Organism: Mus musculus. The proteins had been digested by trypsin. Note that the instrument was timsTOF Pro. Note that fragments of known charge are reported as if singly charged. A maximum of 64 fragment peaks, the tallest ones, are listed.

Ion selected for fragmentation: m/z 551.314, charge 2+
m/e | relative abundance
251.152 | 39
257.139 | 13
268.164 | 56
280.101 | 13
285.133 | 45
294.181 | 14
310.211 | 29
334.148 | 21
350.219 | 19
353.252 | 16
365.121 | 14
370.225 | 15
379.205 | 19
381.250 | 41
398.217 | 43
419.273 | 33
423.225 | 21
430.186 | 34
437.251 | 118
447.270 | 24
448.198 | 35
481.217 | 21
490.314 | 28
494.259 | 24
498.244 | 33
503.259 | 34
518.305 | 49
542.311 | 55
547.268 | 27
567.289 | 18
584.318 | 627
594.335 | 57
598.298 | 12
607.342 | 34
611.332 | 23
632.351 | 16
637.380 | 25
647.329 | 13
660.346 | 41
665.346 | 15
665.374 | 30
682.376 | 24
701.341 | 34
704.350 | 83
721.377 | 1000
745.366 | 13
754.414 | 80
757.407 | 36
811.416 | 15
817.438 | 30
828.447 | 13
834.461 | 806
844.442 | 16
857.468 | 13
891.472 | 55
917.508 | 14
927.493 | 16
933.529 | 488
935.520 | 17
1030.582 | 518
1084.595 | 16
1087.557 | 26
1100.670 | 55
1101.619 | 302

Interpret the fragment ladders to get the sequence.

The 2+ precursor at m/z 551.314 corresponds to a neutral mass of 1100.613 Da.

Stepping through the y ions from the C-terminus, beginning from water plus a proton (19.018):
y(n) 437.251: +418.233 = a gap, left open
y(n) 584.318: +147.067 = F
y(n) 721.377: +137.059 = H
y(n) 834.461: +113.084 = L/I
y(n) 933.529: +99.068 = V
y(n) 1030.582: +97.053 = P
From the final y ion to the full peptide (MH+): 71.04 = A

b ladder, starting at 1.007 for a proton, read from the N-terminus:
b(n) 268.164: +267.157 = a gap, left open
b(n) 381.250: +113.086 = L/I
b(n) 518.305: +137.055 = H
b(n) 665.374: +147.069 = F
b(n) 828.447: +163.073 = Y
How far from the last b ion to MH+ minus water? 255.16 = maybe R + V; order not shown

Sequence with mass gaps: APVLHFY{255.16}. I and L are not distinguished.

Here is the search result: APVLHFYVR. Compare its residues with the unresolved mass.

The gap of 255.16 is VR, calculated 255.170.
The peptide's calculated mass is 1100.613 Da.

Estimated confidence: 99%
Annotation: 437.251 -> y3+, 584.318 -> y4+, 721.377 -> y5+, 834.461 -> y6+, 933.529 -> y7+, 1030.582 -> y8+, 268.164 -> b3+, 381.250 -> b4+, 518.305 -> b5+, 665.374 -> b6+, 828.447 -> b7+, 567.289 -> y4-NH3+, 704.350 -> y5-NH3+, 817.438 -> y6-NH3+, 353.252 -> a4+, 490.314 -> a5+, 637.380 -> a6+, 542.311 -> prec-H2O++, 1101.619 -> prec+, 251.152 -> LH internal, 257.139 -> HF-CO internal, 285.133 -> HF internal, 310.211 -> PVL internal, 350.219 -> VLH internal, 398.217 -> LHF internal, 447.270 -> PVLH internal, 448.198 -> HFY internal, 547.268 -> HFYV internal, 594.335 -> PVLHF internal, 757.407 -> PVLHFY internal